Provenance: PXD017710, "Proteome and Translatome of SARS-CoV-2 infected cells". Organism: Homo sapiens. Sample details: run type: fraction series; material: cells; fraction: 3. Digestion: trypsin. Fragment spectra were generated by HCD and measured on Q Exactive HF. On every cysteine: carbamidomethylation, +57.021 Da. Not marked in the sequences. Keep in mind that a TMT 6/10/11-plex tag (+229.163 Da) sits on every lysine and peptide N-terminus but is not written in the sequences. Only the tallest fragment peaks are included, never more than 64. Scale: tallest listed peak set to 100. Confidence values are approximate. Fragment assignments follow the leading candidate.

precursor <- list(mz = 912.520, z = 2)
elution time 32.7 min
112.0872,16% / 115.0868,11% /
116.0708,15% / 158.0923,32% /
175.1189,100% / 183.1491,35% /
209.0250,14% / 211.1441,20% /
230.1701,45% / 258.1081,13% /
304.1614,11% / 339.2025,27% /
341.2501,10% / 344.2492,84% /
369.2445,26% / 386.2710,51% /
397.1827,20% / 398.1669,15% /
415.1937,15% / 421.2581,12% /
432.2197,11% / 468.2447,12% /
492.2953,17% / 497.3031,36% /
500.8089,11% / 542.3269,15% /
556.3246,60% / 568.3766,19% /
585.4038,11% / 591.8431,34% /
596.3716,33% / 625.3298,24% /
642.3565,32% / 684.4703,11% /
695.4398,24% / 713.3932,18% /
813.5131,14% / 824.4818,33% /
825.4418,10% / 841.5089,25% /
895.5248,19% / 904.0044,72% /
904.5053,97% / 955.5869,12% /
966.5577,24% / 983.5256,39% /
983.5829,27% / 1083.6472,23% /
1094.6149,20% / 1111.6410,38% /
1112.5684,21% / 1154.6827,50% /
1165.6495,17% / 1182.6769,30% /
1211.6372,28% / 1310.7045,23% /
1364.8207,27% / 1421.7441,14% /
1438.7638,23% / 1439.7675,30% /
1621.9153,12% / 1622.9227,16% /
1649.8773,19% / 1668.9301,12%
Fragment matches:
| m/z | ion |
|---|---|
| 175.1189 | y1 +R |
| 304.1614 | y2 +E |
| 432.2197 | y3 +Q |
| 642.3565 | y5 +PI |
| 713.3932 | y6 +A |
| 983.5256 | y9 +AAQ |
| 1112.5684 | y10 +E |
| 1211.6372 | y11 +V |
| 1310.7045 | y12 +V |
| 1438.7638 | y13 +Q |
| 386.2710 | b1 +R |
| 841.5089 | b5 |
| 983.5829 | b7 +AA |
| 492.2953 | b7^2 |
| 1111.6410 | b8 +Q |
| 556.3246 | b8^2 |
| 1182.6769 | b9 +A |
| 591.8431 | b9^2 |
| 158.0923 | y1-NH3 |
| 415.1937 | y3-NH3 |
| 625.3298 | y5-NH3 |
| 1421.7441 | y13-NH3 |
| 497.3031 | b2-NH3 |
| 596.3716 | b3-NH3 |
| 695.4398 | b4-NH3 |
| 824.4818 | b5-NH3 |
| 895.5248 | b6-NH3 |
| 966.5577 | b7-NH3 |
| 1094.6149 | b8-NH3 |
| 1165.6495 | b9-NH3 |
| 585.4038 | a3 |
| 813.5131 | a5 |
| 955.5869 | a7 |
| 1083.6472 | a8 |
| 1154.6827 | a9 |
| 904.0044 | precursor-NH3^2 |
| 183.1491 | int PI-CO |
| 211.1441 | int PI |
| 258.1081 | int QE |
| 339.2025 | int PIQ |
| 468.2447 | int PIQE |
| 112.0872 | immonium R-NH3 |
| 230.1701 | cleaved tag |
| 904.5053 | precursor-NH3^2 13C |
| 1439.7675 | y13 13C |
Call: RQVVEAAQAPIQER
Confidence: almost certain
Formula: C75[13C]4H135N24[15N]O24
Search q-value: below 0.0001
Observed mass: 1823.025 Da
Order not shown by the fragments: P10-I11